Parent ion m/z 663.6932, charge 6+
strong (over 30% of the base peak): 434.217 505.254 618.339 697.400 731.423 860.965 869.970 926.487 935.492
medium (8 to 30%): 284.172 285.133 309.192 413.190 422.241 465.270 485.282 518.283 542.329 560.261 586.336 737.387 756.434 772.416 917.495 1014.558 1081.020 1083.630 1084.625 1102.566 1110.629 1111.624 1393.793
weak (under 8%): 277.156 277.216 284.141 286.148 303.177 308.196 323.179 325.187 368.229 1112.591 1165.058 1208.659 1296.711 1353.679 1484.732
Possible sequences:
1. EKKPGDLSDELRISLGMPVGPNAHKVPPPWLIAMQR (90%)
Mods: none; Chemical formula: C178H290N50O49S2
Fragment annotation:
mz,ion
618.339,y5
505.254,y4
731.423,y6
860.965,b16-H2O^2
869.970,b16^2
935.492,b17^2
926.487,b17-H2O^2
434.217,y3
917.495,y7
1014.558,y8
1296.711,y24-NH3^2
303.177,y2
286.148,y2-NH3
368.229,b3-H2O
1208.659,y10
284.141,PW internal

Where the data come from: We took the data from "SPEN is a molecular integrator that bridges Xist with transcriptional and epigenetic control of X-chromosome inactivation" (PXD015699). The sample originates from Mus musculus. Sample details: material: nuclear extract; extract: GFP-trap immunoprecipitate. The digestion used trypsin. Fragmentation: HCD; instrument: Q Exactive HF-X.